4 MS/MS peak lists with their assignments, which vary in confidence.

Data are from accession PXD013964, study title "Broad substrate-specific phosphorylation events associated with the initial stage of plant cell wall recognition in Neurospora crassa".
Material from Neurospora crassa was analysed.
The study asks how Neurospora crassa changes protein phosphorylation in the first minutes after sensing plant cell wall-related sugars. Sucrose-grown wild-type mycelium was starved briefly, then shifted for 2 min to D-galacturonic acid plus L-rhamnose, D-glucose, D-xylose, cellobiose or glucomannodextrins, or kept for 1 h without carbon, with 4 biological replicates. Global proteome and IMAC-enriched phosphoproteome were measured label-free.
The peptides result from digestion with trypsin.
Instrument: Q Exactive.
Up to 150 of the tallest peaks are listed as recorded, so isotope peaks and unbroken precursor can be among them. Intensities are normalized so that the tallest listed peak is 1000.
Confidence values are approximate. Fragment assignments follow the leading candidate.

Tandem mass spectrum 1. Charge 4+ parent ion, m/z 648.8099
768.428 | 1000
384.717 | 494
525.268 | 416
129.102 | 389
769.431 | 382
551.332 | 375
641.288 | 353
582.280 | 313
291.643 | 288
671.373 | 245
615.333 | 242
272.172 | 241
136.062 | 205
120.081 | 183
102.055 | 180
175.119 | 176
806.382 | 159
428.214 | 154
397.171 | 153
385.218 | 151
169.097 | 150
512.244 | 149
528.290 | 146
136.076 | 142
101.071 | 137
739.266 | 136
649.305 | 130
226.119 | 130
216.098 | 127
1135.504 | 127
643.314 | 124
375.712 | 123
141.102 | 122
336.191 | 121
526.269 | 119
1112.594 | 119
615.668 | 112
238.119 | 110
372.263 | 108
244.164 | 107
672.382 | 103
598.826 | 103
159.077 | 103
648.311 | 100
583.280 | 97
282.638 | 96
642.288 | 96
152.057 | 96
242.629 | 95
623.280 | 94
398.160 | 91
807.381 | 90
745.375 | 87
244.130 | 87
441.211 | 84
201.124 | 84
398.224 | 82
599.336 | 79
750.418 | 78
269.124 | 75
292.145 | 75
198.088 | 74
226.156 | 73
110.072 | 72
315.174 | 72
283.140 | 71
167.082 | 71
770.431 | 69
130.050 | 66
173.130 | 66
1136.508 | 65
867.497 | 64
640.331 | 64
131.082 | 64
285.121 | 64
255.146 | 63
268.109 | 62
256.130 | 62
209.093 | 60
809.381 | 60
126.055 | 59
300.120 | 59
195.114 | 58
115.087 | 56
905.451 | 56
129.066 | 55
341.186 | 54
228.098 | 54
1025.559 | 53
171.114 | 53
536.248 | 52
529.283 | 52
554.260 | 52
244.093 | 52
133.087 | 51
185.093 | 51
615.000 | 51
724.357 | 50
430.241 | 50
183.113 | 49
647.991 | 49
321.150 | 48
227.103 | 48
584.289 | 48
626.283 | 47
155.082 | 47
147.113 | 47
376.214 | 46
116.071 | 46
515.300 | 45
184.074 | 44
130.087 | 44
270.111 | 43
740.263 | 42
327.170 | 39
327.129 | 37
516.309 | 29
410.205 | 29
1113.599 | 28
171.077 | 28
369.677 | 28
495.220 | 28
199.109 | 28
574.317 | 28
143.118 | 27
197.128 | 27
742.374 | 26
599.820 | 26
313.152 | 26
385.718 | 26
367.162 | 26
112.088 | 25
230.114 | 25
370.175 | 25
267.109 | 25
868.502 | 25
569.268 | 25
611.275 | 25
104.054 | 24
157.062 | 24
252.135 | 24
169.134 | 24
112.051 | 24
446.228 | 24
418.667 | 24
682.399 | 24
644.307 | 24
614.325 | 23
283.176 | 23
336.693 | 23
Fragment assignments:
- Imm-E, 102.055
- y1-H2O, 129.102
- y1-NH3, 130.087
- y1, 147.113
- b2-H2O, 226.119
- y2-H2O, 226.156
- b2-NH3, 227.103
- ASA internal, 230.114
- PAS-H2O internal, 238.119
- b2, 244.130
- y2, 244.164
- PAS internal, 256.130
- PSD internal, 300.120
- b7-H3PO4 2+, 321.150
- y6 2+, 336.191
- y6 2+ iso1, 336.693
- b8-H3PO4 2+, 369.677
- b8-H3PO4 2+ iso1, 370.175
- y3, 372.263
- y7-H2O 2+, 375.712
- y7-H2O 2+ iso1, 376.214
- y7 2+, 384.717
- y7 2+ iso1, 385.218
- y7 2+ iso2, 385.718
- PPSD internal, 397.171
- b8 2+, 418.667
- PSDK internal, 428.214
- b5-H3PO4, 441.211
- b6-H3PO4, 512.244
- PPSDK internal, 525.268
- PPSDK internal iso1, 526.269
- y5, 574.317
- b7-H3PO4, 641.288
- b7-H3PO4 iso1, 642.288
- precursor-H2O 4+, 644.307
- y6, 671.373
- y6 iso1, 672.382
- b7, 739.266
- b7 iso1, 740.263
- y7-H2O, 750.418
- y7, 768.428
- y7 iso1, 769.431
- y7 iso2, 770.431
- b9-H3PO4, 809.381
- y8, 867.497
- y8 iso1, 868.502
- y10, 1025.559
- y11, 1112.594
- y11 iso1, 1113.599
Suggested sequence: DKAGS[+79.9663]AEPASANTSISSAVPPSDKPK - confident

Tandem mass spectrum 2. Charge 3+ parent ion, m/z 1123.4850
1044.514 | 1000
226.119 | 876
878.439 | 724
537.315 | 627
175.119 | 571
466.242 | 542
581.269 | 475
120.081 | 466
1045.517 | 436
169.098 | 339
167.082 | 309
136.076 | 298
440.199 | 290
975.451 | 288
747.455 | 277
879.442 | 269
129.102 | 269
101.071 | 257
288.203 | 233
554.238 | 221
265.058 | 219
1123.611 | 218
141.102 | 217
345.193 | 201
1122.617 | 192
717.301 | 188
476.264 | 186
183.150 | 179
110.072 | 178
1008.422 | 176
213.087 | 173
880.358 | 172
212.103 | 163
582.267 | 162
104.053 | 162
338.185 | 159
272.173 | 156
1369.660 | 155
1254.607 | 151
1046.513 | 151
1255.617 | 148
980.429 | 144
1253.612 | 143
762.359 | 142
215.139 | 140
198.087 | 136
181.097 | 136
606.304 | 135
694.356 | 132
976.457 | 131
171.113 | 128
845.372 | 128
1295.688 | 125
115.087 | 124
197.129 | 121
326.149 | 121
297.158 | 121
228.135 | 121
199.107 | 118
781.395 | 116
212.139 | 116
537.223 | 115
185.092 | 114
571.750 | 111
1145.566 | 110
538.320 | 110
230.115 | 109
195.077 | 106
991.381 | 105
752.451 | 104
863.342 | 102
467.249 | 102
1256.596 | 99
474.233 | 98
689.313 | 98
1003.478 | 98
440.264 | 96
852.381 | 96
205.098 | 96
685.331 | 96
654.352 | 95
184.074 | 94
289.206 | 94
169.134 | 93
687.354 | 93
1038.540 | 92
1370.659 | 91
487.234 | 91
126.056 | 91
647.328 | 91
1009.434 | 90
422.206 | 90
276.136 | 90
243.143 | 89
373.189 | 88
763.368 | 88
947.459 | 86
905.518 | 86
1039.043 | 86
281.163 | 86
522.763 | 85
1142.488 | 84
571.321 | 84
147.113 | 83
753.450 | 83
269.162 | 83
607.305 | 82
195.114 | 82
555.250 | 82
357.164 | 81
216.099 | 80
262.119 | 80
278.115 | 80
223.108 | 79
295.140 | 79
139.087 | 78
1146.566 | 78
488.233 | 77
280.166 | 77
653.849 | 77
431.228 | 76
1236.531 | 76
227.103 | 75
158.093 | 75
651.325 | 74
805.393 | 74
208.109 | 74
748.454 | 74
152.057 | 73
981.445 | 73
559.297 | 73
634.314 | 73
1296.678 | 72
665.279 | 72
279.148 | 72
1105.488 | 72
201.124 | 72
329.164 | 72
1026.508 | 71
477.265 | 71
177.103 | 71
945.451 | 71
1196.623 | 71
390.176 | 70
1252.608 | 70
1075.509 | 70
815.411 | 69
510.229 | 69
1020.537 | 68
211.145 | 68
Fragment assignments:
- a2, 101.071
- Imm-M, 104.053
- Imm-F, 120.081
- Imm-Y, 136.076
- y1-NH3, 158.093
- y1, 175.119
- b3-H2O, 208.109
- b3, 226.119
- GFG internal, 262.119
- AGF internal, 276.136
- y2, 338.185
- PAGF internal, 373.189
- GGFQ internal, 390.176
- PPMN internal, 440.199
- y3, 466.242
- y3 iso1, 467.249
- y8-H3PO4 2+, 474.233
- PAGFGG internal, 487.234
- y9-H3PO4 2+, 522.763
- PPMNN internal, 554.238
- y9 2+, 571.750
- y4, 581.269
- y4 iso1, 582.267
- b7-NH3, 665.279
- y5, 694.356
- PPMNNY internal, 717.301
- y6, 781.395
- b8, 845.372
- y7, 878.439
- y7 iso1, 879.442
- y8-H3PO4, 947.459
- a9, 980.429
- b9, 1008.422
- b9 iso1, 1009.434
- y9-H3PO4, 1044.514
- y9-H3PO4 iso1, 1045.517
- y9-H3PO4 iso2, 1046.513
- b10, 1105.488
- y9, 1142.488
- y10-H3PO4, 1145.566
- y10-H3PO4 iso1, 1146.566
Suggested sequence: GAPPMNNYYPAGMPAGFGGFQTPS[+79.9663]PSIDQYR - fairly confident

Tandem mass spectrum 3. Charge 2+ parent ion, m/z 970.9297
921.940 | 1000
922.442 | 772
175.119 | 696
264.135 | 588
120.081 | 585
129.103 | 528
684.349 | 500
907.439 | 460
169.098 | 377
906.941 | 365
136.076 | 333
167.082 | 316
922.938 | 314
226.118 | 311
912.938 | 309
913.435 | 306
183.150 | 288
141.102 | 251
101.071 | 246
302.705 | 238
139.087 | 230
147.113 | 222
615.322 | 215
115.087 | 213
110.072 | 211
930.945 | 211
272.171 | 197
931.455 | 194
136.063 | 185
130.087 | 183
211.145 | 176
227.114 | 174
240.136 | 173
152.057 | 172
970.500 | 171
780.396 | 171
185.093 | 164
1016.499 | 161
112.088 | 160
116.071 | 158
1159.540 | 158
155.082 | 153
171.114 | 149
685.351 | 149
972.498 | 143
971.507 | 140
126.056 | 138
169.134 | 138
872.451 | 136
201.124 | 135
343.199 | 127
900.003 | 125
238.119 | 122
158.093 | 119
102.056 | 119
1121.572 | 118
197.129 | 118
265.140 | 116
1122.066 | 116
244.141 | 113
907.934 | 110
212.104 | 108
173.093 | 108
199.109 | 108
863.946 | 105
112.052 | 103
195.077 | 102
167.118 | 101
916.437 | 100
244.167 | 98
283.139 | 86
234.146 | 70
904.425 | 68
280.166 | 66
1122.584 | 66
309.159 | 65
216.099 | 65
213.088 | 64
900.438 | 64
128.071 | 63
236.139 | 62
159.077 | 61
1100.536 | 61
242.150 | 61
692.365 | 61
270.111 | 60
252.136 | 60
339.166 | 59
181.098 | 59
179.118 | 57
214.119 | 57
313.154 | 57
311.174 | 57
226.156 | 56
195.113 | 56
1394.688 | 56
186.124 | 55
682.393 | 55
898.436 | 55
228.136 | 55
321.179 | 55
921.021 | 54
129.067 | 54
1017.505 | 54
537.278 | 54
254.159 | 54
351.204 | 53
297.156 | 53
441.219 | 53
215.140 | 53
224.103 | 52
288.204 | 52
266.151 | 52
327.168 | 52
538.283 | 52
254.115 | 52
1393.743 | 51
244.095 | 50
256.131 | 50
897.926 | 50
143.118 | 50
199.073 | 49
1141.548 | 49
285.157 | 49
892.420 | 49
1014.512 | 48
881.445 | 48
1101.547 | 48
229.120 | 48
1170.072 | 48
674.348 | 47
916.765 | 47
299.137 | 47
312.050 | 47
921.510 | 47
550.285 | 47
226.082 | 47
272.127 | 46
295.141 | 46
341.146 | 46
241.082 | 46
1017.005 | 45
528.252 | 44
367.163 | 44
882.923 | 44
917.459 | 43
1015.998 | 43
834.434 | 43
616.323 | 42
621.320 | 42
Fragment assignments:
- Imm-Q, 101.071
- Imm-R-NH3, 112.088
- Imm-F, 120.081
- y1-NH3, 158.093
- y1, 175.119
- b2-NH3, 227.114
- b2, 244.141
- b4-H3PO4, 441.219
- b5-H3PO4, 528.252
- y4, 537.278
- y5, 684.349
- y5 iso1, 685.351
- precursor-H3PO4 2+, 921.940
- precursor-H3PO4 2+ iso1, 922.442
- precursor-H3PO4 2+ iso2, 922.938
- y9, 1100.536
- y9 iso1, 1101.547
- b11-H3PO4, 1159.540
Suggested sequence: SRQS[+79.9663]SNTSLTDFNTFR - tentative; or SRQSSNT[+79.9663]SLTDFNTFR - doubtful; or SRQSS[+79.9663]NTSLTDFNTFR - doubtful

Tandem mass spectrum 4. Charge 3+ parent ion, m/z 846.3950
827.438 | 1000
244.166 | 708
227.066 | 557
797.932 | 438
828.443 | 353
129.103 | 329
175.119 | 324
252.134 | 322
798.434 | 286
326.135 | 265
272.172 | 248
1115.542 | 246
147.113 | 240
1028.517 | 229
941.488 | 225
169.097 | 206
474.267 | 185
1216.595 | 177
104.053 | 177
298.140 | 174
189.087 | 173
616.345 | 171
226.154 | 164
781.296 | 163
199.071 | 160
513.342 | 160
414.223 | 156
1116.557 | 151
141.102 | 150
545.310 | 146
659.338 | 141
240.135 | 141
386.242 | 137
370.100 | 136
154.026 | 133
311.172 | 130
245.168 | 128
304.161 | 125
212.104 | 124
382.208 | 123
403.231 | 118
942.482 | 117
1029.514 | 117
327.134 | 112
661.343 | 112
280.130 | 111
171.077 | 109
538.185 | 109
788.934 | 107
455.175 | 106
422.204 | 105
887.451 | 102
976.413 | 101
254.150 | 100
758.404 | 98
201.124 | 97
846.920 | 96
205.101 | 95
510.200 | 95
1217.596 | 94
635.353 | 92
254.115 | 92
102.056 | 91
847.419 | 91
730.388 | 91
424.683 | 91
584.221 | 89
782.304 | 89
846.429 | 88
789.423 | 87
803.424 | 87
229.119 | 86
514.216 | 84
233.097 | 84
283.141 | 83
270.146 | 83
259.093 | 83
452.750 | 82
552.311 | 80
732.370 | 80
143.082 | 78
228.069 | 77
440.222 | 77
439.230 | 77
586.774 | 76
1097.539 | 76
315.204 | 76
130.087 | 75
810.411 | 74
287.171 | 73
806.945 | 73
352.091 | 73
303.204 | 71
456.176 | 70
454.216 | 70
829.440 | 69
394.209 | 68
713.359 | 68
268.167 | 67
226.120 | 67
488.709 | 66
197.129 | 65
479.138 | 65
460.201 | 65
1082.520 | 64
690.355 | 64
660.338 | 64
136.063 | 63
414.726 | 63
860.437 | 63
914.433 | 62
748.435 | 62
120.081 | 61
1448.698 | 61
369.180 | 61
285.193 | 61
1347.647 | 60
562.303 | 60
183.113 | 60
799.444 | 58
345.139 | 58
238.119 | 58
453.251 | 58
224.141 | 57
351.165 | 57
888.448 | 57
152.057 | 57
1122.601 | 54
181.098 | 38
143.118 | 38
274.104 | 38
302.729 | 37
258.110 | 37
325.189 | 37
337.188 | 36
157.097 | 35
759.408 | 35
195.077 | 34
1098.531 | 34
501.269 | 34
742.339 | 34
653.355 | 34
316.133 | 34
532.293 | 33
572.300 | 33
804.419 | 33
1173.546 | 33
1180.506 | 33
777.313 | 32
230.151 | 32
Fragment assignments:
- Imm-E, 102.056
- Imm-M, 104.053
- b2-H2O, 171.077
- y1, 175.119
- b2, 189.087
- APA internal, 240.135
- PNA internal, 283.141
- y2, 304.161
- APAA internal, 311.172
- PAPA internal, 337.188
- b3-H2O, 352.091
- b4-H3PO4, 369.180
- b3, 370.100
- PAAAA internal, 382.208
- y3, 403.231
- y8 2+, 414.223
- y8 2+ iso1, 414.726
- PAAAAG internal, 439.230
- b5-H3PO4, 440.222
- y4, 474.267
- a5, 510.200
- b5, 538.185
- y5, 545.310
- y6, 616.345
- y7-NH3, 713.359
- y7, 730.388
- b8, 777.313
- y8-NH3, 810.411
- y8, 827.438
- y8 iso1, 828.443
- y8 iso2, 829.440
- y9, 941.488
- b11, 976.413
- y10, 1028.517
- y10 iso1, 1029.514
- y11-H2O, 1097.539
- y11, 1115.542
- y12, 1216.595
- y12 iso1, 1217.596
- y13, 1347.647
- y14, 1448.698
Suggested sequence: TST[+79.9663]PAPAAAAGLTMTSSNPNAAAVER - fairly confident; or TS[+79.9663]TPAPAAAAGLTMTSSNPNAAAVER - doubtful